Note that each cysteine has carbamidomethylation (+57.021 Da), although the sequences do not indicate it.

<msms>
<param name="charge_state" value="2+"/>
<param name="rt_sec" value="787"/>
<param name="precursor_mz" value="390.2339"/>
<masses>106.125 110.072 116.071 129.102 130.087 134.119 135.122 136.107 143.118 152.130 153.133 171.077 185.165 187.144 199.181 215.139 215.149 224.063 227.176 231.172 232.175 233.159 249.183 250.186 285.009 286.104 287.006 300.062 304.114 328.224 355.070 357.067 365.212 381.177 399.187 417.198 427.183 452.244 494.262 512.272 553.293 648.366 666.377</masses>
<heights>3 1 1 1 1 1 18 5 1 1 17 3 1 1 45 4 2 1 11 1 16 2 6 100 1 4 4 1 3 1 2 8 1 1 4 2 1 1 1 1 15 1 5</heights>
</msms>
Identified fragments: y1-H2O 135.122, y1-NH3 136.107, y1 153.133, internal-LT-CO 187.144, a2 199.181, internal-LT 215.139, b2 227.176, y2-H2O 232.175, y2-NH3 233.159, y2 250.186, internal-TSD-H2O 286.104, internal-TSD 304.114, b3 328.224, y3 365.212, internal-LTSD 417.198, y4 452.244, b5-H2O 512.272, y5 553.293, y6-H2O 648.366, y6 666.377
Top candidate: LLTSDPK[Label:13C(6)]
Confidence in the match: 0.99
Elemental formula: C28[13C]6H60N8O12 | Monoisotopic mass: 778.4532 Da | Mass error: +0.1 ppm | Explained intensity: 84% | Cleavages seen: 6 of 6 | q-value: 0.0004 | Protein match: Succinate--CoA ligase [GDP-forming] subunit beta, mitochondrial (Suclg2, Q9Z2I8) | Observed mass: 778.453 Da | Residues the ladder does not order: none

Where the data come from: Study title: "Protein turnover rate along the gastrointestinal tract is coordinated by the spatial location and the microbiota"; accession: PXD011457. The sample originates from Mus musculus. Experimental condition: treatment: germ-free. Protease: trypsin. The technique used to fragment the peptides was HCD.